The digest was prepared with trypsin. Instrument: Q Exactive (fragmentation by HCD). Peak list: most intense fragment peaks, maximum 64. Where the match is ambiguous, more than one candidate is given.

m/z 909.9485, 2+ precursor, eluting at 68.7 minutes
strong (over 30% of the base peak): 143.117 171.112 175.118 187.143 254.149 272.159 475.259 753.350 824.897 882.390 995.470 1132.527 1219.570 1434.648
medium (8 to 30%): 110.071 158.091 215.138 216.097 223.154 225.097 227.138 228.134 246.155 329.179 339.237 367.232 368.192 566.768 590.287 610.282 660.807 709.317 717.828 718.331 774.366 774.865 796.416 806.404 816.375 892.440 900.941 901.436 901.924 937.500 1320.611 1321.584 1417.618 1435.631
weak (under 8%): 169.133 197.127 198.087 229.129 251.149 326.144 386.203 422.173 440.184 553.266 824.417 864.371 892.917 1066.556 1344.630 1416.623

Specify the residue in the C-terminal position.
R, arginine.

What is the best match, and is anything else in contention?
* GITINTSHIEYDTQAR (prob. 99%)

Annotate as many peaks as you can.
272.159 -> b3, 475.259 -> y4, 882.390 -> y7, 254.149 -> b3-H2O, 995.470 -> y8, 171.112 -> b2, 143.117 -> a2, 1132.527 -> y9, 1219.570 -> y10, 1434.648 -> y12, 187.143 -> internal IT-CO, 175.118 -> y1, 753.350 -> y6, 824.897 -> y14++, 1320.611 -> y11, 110.071 -> imm. H, 590.287 -> y5, 566.768 -> y9++, 367.232 -> b4-H2O, 216.097 -> internal NT, 215.138 -> internal IT, 901.436 -> prec-NH3++, 329.179 -> internal TIN, 718.331 -> y12++ isotope, 717.828 -> y12++, 660.807 -> y11++, 774.865 -> y13++ isotope, 246.155 -> y2, 709.317 -> y12-NH3++, 816.375 -> y14-NH3++, 774.366 -> y13++, 228.134 -> internal IN, 225.097 -> internal SH, 937.500 -> b9, 610.282 -> y10++, 806.404 -> b8-H2O, 158.091 -> y1-NH3, 1417.618 -> y12-NH3, 223.154 -> internal HI-CO, 900.941 -> prec-H2O++, 864.371 -> y7-H2O, 824.417 -> b8, 1344.630 -> b12, 251.149 -> internal HI, 197.127 -> internal IT-H2O, 326.144 -> internal TSH, 198.087 -> internal NT-H2O, 229.129 -> y2-NH3, 440.184 -> internal NTSH, 1066.556 -> b10, 1416.623 -> y12-H2O

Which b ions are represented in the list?
b2, b3, b8, b9, b10 and b12.